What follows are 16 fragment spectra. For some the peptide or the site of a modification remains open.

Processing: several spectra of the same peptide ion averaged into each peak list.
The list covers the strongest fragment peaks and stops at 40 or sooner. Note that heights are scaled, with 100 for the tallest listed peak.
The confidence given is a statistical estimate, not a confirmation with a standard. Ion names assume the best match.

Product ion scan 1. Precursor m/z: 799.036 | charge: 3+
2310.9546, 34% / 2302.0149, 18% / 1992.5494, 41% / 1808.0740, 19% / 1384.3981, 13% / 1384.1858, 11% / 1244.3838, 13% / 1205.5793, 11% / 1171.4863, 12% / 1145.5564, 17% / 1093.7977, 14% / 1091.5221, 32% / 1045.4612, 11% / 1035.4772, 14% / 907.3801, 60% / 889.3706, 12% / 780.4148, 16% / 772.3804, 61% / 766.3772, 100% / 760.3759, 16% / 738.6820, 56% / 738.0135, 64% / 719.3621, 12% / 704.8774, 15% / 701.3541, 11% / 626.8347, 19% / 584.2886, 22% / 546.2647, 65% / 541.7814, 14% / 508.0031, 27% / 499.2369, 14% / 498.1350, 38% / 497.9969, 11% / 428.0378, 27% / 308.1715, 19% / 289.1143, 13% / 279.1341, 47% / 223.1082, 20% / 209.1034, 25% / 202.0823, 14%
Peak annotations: y4-NH3++ at 209.10, prec-H3PO4+++ at 766.38, y8-H2O at 889.37, y8 at 907.38, y9 at 1035.48, y11 at 1205.58
Proposed peptides:
1) IRFPEH[Phospho]C[Carbamidomethyl]GIGIKPC[Carbamidomethyl]SEEGTK: 0.60
2) other: 0.40

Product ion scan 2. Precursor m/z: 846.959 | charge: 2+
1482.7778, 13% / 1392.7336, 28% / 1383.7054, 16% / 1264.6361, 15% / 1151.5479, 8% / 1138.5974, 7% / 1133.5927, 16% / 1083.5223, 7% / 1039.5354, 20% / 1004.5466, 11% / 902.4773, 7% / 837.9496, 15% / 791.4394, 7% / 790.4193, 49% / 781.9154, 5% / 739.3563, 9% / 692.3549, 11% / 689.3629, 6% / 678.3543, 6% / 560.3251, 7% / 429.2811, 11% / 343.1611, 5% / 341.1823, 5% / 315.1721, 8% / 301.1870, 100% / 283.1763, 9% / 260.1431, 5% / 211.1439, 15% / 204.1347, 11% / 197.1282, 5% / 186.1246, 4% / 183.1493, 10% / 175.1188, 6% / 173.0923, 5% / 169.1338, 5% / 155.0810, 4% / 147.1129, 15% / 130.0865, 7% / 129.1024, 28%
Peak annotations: y1-H2O at 129.10, y1-NH3 at 130.09, y1 at 147.11, int PG at 155.08, int PV-CO at 169.13, a2 at 183.15, y2-H2O at 186.12, int PV at 197.13, y2 at 204.13, b2 at 211.14, int MK at 260.14, y3-H2O at 283.18, y3 at 301.19, int PVGS at 341.18, int NVE at 343.16, y4 at 429.28, y5 at 560.33, y6 at 689.36, y13++ at 692.35, y15++ at 790.42, b8 at 791.44, prec-H2O++ at 837.95, y8 at 902.48, b10 at 1004.55, y9 at 1039.54, b11 at 1133.59, y10 at 1138.60, b12 at 1264.64, y13 at 1383.71, b13 at 1392.73, y14 at 1482.78
Proposed peptides:
1) IPVGSTVHNVEMKPGK: 0.99
Mods: none
Residues whose order the peaks leave open: G4-T6, N9-V10

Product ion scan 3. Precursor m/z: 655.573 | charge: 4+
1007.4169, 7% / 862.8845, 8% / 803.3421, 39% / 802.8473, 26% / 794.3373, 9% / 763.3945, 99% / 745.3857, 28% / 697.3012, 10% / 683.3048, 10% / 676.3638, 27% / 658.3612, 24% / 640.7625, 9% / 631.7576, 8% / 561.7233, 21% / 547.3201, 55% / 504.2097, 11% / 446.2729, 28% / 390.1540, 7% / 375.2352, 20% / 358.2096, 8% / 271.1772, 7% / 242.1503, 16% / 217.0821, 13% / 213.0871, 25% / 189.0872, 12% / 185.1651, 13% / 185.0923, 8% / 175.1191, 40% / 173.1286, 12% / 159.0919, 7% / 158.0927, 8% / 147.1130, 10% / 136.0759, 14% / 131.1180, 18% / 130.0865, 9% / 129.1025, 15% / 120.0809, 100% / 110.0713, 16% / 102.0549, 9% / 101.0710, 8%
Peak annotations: Imm-Q at 101.07, Imm-E at 102.05, Imm-F at 120.08, y1-NH3 at 158.09, y1 at 175.12, int PD-CO at 185.09, int SE-CO at 189.09, int PD at 213.09, int SE at 217.08, b2 at 242.15, y2-NH3 at 271.18, y3-NH3 at 358.21, y3 at 375.24, y4 at 446.27, y5 at 547.32, y6 at 676.36, y7-H2O at 745.39, y7 at 763.39
Proposed peptides:
1) IQQQQDIDNGMLPDFISETASIR: 0.90
Mods: none
Residues whose order the peaks leave open: I1-Q2, Q3-I16, S21-I22

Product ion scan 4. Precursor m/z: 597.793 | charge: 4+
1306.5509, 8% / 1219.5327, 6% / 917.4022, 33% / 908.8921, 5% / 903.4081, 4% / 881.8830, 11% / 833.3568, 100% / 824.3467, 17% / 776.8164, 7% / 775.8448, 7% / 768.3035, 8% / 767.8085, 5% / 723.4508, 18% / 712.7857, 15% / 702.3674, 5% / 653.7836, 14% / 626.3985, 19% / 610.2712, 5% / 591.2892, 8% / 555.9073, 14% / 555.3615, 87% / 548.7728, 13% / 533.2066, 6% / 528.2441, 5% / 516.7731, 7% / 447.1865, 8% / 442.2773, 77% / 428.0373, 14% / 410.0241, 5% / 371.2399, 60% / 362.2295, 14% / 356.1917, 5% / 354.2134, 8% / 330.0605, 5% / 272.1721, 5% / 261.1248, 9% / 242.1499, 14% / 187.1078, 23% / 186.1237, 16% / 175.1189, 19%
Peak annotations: y1 at 175.12, y3++ at 186.12, b2 at 242.15, y3-NH3 at 354.21, b3 at 356.19, y7++ at 362.23, y3 at 371.24, y4 at 442.28, int SPFD at 447.19, int PFDPA at 528.24, y5 at 555.36, b14+++ at 555.91, b10++ at 610.27, y6 at 626.40, b11++ at 653.78, y7 at 723.45, b13++ at 775.84, b14-H2O++ at 824.35, b14++ at 833.36, b15++ at 881.88, b16-NH3++ at 908.89, b16++ at 917.40, b10 at 1219.53, b11 at 1306.55
Proposed peptides:
1) IQNVDHC[Carbamidomethyl]NTHSPFDPAIAPVR: 0.99
Mods: carbamidomethylation on C7
Residues whose order the peaks leave open: I1-Q2, V4-H10, P12-F13, P19-V20

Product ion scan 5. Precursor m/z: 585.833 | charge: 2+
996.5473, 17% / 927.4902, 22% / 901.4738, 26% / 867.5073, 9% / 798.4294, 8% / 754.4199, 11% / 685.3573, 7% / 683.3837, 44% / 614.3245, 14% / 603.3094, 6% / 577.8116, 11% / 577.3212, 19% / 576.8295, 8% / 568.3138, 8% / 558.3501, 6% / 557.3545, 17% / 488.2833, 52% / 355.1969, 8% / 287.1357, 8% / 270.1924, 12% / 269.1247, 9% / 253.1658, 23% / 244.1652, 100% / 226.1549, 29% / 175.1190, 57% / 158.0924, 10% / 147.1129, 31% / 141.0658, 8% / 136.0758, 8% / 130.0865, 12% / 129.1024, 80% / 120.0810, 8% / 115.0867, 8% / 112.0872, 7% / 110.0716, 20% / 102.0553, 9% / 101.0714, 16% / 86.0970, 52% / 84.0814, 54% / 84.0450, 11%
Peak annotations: Imm-E-H2O at 84.05, Imm-L/I at 86.10, Imm-Q at 101.07, Imm-E at 102.06, Imm-R-NH3 at 112.09, y1-NH3 at 158.09, y1 at 175.12, b2-NH3 at 253.17, b2 at 270.19, y2-NH3 at 287.14, y4 at 488.28, prec-H2O++ at 576.83, prec-NH3++ at 577.32, y5 at 603.31, b6 at 683.38, b7 at 754.42, b8 at 867.51, y8 at 901.47, b9 at 996.55
Proposed peptides:
1) IRGQIDALER: 0.99
Mods: none
Residues whose order the peaks leave open: I1-R2, G3-I5

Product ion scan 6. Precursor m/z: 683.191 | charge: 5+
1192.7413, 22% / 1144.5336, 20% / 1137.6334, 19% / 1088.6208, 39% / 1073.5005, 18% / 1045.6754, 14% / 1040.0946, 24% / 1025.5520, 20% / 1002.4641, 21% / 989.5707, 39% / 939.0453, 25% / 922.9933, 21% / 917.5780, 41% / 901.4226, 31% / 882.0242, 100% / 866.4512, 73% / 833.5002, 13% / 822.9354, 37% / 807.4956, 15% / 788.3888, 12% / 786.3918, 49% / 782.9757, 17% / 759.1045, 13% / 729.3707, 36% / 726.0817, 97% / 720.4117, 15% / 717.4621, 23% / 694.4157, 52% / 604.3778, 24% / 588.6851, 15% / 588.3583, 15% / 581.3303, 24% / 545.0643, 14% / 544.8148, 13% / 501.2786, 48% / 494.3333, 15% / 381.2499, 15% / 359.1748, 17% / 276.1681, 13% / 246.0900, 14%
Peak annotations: y2 at 276.17, int PIGI at 381.25, int PIGII at 494.33, b6 at 581.33, y16+++ at 588.36, y16+++ isotope at 588.69, y5 at 604.38, b7 at 694.42, y6 at 717.46, y20+++ at 726.08, y21+++ at 759.10, y14++ at 782.98, b8 at 807.50, y15++ at 833.50, y16++ at 882.02, y8 at 917.58, y17++ at 939.05, y18++ at 989.57, y19++ at 1040.09, y9 at 1045.68, y20++ at 1088.62, b11 at 1137.63, y10 at 1192.74
Proposed peptides:
1) IAEPIGIIC[Carbamidomethyl]GIVPTTNPTSTAIFKSLISLKTR: 0.99
Mods: carbamidomethylation on C9
Residues whose order the peaks leave open: I1-G6, C9-I11, S19-I22, S25-L26, S28-K30, T31-R32

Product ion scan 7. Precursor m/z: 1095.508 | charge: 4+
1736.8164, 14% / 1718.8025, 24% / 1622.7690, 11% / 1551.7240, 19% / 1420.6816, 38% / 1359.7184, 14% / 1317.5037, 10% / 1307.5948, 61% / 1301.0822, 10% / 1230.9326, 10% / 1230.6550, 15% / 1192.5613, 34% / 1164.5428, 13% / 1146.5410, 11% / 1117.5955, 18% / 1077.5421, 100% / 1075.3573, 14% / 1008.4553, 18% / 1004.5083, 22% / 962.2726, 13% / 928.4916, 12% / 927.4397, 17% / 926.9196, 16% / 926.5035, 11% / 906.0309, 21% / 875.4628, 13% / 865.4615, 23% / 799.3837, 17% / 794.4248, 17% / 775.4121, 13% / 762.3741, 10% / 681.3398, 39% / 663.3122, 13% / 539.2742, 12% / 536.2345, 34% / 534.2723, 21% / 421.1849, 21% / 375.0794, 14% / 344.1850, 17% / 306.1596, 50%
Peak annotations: y2 at 306.16, y3 at 421.18, y4 at 534.27, y9++ at 539.27, y5 at 681.34, y6 at 794.42, b8 at 799.38, y7 at 865.46, b18++ at 926.92, b19++ at 1008.46, y9 at 1077.54, b22++ at 1164.54, y10 at 1192.56, y11 at 1307.59, y12 at 1420.68
Proposed peptides:
1) IVADGIDDPHFDASNVGEYLQAAEVNAM[Oxidation]LDDPDALFIDMR: 0.90
Mods: oxidation on M28
Residues whose order the peaks leave open: I1-D8, P9-E18, L20-A22, A23-M28, P32-D33, M39-R40

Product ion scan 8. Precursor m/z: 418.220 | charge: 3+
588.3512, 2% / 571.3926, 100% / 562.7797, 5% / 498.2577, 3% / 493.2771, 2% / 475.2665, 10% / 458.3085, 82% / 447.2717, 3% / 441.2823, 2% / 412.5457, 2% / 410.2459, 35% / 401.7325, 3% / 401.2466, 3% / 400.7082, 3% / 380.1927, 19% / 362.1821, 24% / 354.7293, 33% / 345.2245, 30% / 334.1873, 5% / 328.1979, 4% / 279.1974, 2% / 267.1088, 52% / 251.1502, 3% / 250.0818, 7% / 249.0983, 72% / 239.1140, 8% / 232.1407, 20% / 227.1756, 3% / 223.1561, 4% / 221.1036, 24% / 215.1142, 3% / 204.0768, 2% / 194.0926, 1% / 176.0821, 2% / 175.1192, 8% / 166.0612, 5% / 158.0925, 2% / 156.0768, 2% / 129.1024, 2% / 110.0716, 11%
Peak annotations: y1-NH3 at 158.09, y1 at 175.12, y4++ at 279.20, y5-NH3++ at 328.20, prec-NH3+++ at 412.55, y7++ at 498.26, y8++ at 562.78
Proposed peptides:
1) KEYC[Carbamidomethyl]DLLRR: 0.90
Mods: carbamidomethylation on C4
Residues whose order the peaks leave open: Y3-D5, L6-R8

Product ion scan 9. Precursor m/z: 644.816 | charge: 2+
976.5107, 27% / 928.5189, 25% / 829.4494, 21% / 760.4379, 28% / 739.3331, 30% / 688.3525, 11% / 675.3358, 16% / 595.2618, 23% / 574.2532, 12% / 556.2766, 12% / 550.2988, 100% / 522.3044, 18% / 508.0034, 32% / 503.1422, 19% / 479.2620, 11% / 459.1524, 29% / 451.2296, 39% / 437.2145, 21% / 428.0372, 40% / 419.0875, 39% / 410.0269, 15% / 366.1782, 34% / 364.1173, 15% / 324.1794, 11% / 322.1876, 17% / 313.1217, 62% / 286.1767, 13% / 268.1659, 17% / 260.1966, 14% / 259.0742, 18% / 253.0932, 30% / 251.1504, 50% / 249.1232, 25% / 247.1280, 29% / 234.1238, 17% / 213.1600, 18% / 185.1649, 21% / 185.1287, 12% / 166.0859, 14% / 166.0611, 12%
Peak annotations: y1 at 166.09, y2-CH4SO at 249.12, b2 at 251.15, y2 at 313.12, b3 at 322.19, b6++ at 324.18, int SEM[Oxidation] at 364.12, int HAEV at 437.21, b4 at 451.23, a5 at 522.30, b5 at 550.30, int PLSEM[Oxidation] at 574.25, y6-CH4SO at 675.34, y6 at 739.33, b7 at 760.44, b8-H2O at 829.45, b9 at 976.51
Proposed peptides:
1) IHAEVPLSEM[Oxidation]F: 0.99
Mods: oxidation on M10
Residues whose order the peaks leave open: I1-H2, S8-E9

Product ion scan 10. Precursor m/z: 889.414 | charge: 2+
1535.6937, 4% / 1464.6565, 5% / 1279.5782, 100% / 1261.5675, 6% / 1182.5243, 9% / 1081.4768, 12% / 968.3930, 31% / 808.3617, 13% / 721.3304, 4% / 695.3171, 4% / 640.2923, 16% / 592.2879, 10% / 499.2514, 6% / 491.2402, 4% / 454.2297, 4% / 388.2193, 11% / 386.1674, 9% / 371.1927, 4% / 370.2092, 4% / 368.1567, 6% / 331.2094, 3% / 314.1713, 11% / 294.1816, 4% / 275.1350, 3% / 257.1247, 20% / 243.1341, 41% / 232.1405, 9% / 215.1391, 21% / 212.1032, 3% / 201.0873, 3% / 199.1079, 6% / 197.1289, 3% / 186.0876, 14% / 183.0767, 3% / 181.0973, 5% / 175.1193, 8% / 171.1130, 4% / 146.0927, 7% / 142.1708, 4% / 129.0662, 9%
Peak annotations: int AG at 129.07, int PT-CO at 171.11, y1 at 175.12, int PT-H2O at 181.10, int EA-H2O at 183.08, int GQ at 186.09, int PT at 199.11, int EA at 201.09, a2 at 215.14, y2 at 232.14, b2 at 243.13, int AGQ at 257.12, b3 at 314.17, y3 at 331.21, b4 at 371.19, int EAGQ at 386.17, y4 at 491.24, b5 at 499.25, y5 at 592.29, y11++ at 640.29, y12-H2O++ at 695.32, y6 at 721.33, y7 at 808.36, y8 at 968.39, y9 at 1081.48, y10 at 1182.52, y11-H2O at 1261.57, y11 at 1279.58, y13 at 1464.66, y14 at 1535.69
Proposed peptides:
1) IEAGQPTIC[Carbamidomethyl]SETC[Carbamidomethyl]VGR: 0.99
Mods: carbamidomethylation on C9 and carbamidomethylation on C13
Residues whose order the peaks leave open: I1-E2

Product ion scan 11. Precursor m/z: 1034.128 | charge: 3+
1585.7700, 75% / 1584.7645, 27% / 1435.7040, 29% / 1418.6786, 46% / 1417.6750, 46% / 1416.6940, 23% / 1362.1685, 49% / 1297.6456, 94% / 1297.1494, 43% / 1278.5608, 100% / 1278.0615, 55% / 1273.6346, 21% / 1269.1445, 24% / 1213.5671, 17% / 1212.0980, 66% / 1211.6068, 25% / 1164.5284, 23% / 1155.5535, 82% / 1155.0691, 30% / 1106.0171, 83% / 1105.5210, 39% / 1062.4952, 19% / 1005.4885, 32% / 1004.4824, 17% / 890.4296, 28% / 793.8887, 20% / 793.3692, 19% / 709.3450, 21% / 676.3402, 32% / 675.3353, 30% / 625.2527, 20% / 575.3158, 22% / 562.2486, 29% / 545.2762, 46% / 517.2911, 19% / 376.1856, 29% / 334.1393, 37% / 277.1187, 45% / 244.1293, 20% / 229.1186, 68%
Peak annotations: b2 at 244.13, b5 at 545.28, y19++ at 1164.53, b12 at 1273.63, y21++ at 1278.56
Proposed peptides:
1) KDAMVPMGGLLC[Carbamidomethyl]M[Oxidation]KDNSFFDVYTEC[Carbamidomethyl]R: 0.55
2) other: 0.45

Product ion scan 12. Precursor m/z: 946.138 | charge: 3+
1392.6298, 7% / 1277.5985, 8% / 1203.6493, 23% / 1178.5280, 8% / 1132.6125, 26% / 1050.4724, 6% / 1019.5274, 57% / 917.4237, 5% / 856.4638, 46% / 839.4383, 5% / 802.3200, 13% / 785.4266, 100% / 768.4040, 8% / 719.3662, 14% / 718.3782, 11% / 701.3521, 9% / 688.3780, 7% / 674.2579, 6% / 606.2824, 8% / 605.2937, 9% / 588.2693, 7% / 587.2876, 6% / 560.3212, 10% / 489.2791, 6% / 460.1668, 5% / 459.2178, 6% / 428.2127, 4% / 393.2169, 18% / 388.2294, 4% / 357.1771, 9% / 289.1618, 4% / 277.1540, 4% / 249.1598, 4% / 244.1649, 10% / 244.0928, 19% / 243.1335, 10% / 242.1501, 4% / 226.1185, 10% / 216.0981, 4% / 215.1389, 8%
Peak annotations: a2 at 215.14, int DQ-CO at 216.10, int PQ at 226.12, int QL at 242.15, b2 at 243.13, int DQ at 244.09, int LY-CO at 249.16, int LY at 277.15, y2 at 289.16, int DQL at 357.18, y3 at 388.23, y7++ at 393.22, int DQLA at 428.21, b4 at 459.22, int SEDQ at 460.17, y4 at 489.28, y5 at 560.32, b5-H2O at 588.27, b5 at 606.28, y6 at 688.38, b6-H2O at 701.35, b6 at 719.37, y7-NH3 at 768.40, y7 at 785.43, y8-NH3 at 839.44, y8 at 856.46, b8-H2O at 917.42, y9 at 1019.53, b9 at 1050.47, y10 at 1132.61, b10 at 1178.53, y11 at 1203.65, b11 at 1277.60, b12 at 1392.63
Proposed peptides:
1) IEN[Deamidated]TFLSEDQVDQLALYAPQATVNR: 0.99
Mods: deamidation on N3
Residues whose order the peaks leave open: I1-E2, N3-T4, S7-D9, Q13-L14, N24-R25

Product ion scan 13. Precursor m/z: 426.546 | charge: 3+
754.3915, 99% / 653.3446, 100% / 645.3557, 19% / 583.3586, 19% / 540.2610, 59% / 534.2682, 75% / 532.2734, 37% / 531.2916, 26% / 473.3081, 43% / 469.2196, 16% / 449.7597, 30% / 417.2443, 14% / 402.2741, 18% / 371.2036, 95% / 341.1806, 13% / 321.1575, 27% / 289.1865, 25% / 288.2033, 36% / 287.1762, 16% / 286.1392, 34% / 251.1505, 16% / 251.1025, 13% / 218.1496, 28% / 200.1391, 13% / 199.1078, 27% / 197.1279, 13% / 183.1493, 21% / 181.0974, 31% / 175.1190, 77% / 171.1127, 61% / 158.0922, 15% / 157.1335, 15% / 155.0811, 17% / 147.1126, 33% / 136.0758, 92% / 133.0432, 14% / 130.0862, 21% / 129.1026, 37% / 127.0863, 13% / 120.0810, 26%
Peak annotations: y1-H2O at 129.10, y1-NH3 at 130.09, Imm-C(cam) at 133.04, y1 at 147.11, b2 at 171.11, y2-H2O at 200.14, y2 at 218.15, b3 at 286.14, y3 at 289.19, y4 at 402.27, y5 at 473.31
Proposed peptides:
1) IGDMC[Carbamidomethyl]EVALAAK: 0.99
Mods: carbamidomethylation on C5
Residues whose order the peaks leave open: I1-G2, M4-V7

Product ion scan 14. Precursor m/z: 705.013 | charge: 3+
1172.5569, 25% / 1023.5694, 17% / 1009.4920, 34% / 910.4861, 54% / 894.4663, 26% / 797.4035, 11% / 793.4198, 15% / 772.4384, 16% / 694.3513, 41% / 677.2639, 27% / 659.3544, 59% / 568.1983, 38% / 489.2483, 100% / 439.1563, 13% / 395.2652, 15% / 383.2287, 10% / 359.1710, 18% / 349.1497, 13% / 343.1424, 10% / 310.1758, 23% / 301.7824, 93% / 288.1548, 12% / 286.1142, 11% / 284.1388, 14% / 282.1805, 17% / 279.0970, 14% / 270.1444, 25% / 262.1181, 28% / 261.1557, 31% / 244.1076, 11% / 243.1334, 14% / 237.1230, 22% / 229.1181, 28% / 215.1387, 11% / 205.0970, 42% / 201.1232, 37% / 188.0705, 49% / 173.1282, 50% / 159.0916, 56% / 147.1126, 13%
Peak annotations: y1 at 147.11, Imm-W at 159.09, a2 at 201.12, b2 at 229.12, int NNG at 286.11, y2 at 310.18, y6 at 694.35, y7 at 793.42, y8 at 894.47, y9 at 1009.49, y10 at 1172.56
Proposed peptides:
1) IDELNGWIYDTVNNGVYK: 0.90
Mods: none
Residues whose order the peaks leave open: I1-D2, E3-I8, N13-V16

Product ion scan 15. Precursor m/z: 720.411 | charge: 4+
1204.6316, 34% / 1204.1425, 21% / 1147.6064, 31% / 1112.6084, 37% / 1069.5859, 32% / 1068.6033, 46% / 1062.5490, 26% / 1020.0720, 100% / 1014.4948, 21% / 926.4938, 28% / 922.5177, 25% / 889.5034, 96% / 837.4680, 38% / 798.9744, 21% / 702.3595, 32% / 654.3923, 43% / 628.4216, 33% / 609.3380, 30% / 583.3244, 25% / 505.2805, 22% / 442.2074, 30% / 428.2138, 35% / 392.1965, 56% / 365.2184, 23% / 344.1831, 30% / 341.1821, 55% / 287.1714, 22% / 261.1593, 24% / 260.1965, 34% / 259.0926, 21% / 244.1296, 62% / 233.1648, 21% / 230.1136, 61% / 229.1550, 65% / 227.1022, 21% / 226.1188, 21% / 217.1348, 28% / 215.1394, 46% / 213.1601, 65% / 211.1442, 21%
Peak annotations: b2 at 213.16, y2 at 260.20, int TGK at 287.17, y14++ at 798.97, y23+++ at 837.47, y25+++ at 889.50, y26+++ at 922.52, y18++ at 1020.07, b11 at 1068.60, y20++ at 1112.61
Proposed peptides:
1) IVGVGQTGKPMVDVIGWRLDDVVALIK: 0.90
Mods: none
Residues whose order the peaks leave open: G3-V4, G5-T7, G8-K9, P10-M11, V12-D13, V14-L25, I26-K27

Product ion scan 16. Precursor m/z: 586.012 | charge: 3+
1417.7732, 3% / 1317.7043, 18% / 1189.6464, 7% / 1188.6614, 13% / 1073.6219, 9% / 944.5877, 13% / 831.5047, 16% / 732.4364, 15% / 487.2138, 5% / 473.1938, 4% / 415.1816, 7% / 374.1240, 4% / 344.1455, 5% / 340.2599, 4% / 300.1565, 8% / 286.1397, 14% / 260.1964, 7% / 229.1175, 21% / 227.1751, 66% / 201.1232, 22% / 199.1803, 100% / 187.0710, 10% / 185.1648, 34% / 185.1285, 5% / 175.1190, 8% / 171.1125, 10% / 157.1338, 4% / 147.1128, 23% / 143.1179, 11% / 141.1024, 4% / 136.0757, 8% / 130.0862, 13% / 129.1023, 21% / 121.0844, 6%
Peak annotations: y1-H2O at 129.10, y1-NH3 at 130.09, y1 at 147.11, a2 at 199.18, int VT at 201.12, b2 at 227.18, int VE at 229.12, y2 at 260.20, b3 at 340.26, int VED at 344.15, int EDE at 374.12, int VEDE at 473.19, y6 at 732.44, y7 at 831.50, y8 at 944.59, y9 at 1073.62, y10 at 1188.66, y10 isotope at 1189.65, y11 at 1317.70
Proposed peptides:
1) ILIVEDELVTRNTLK: 0.99
Mods: none
Residues whose order the peaks leave open: T10-T13

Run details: The sample originates from Escherichia coli. The data were collected using HCD fragmentation.